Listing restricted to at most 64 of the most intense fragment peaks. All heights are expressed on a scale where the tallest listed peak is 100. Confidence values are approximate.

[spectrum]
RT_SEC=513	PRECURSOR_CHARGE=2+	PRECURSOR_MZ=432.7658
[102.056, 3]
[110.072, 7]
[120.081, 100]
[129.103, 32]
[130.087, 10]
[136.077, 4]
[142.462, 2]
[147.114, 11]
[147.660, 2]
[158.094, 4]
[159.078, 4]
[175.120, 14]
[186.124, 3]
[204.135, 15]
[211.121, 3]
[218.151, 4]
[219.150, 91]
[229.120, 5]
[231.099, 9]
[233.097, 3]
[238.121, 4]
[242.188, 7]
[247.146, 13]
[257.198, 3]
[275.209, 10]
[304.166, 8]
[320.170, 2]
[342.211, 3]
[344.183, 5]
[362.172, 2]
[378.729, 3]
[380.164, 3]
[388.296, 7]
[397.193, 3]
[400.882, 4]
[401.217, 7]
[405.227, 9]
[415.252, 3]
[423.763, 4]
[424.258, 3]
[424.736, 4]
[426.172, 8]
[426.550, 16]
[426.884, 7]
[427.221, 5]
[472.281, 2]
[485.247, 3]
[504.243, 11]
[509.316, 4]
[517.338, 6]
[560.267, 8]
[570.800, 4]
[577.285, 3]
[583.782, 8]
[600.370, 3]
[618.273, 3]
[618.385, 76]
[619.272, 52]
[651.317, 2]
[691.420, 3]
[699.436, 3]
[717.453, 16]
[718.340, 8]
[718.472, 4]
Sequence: FVTEIKK
Reliability: near certain
Calculated monoisotopic mass: 863.5117 Da
Bonds covered: 6 of 6
Organism: Acididesulfobacillus acetoxydans
Neutral mass: 863.517 Da
Cleavage: one end was not made by the enzyme
Order taken from the database: none
Peaks accounted for: 147.114 -> y1+, 275.209 -> y2+, 388.296 -> y3+, 517.338 -> y4+, 618.385 -> y5+, 717.453 -> y6+, 247.146 -> b2+, 129.103 -> y1-H2O+, 130.087 -> y1-NH3+, 257.198 -> y2-H2O+, 600.370 -> y5-H2O+, 699.436 -> y6-H2O+, 219.150 -> a2+, 423.763 -> precursor-H2O++, 424.258 -> precursor-NH3++, 231.099 -> int TE, 242.188 -> int IK, 344.183 -> int TEI, 472.281 -> int TEIK, 102.056 -> E immonium, 120.081 -> F immonium

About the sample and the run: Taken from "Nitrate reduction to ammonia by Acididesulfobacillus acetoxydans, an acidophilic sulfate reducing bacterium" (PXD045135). The sample was sourced from Acididesulfobacillus acetoxydans. The sample: strain: DSM 29876; material: cells; medium: anoxic basal medium with glycerol and yeast extract; time: mid-exponential phase; treatment: sulfate as electron acceptor (20 mM sulfate). Proteins were digested with trypsin. The measurements used Orbitrap Exploris 480 as the mass spectrometer and HCD for fragmentation.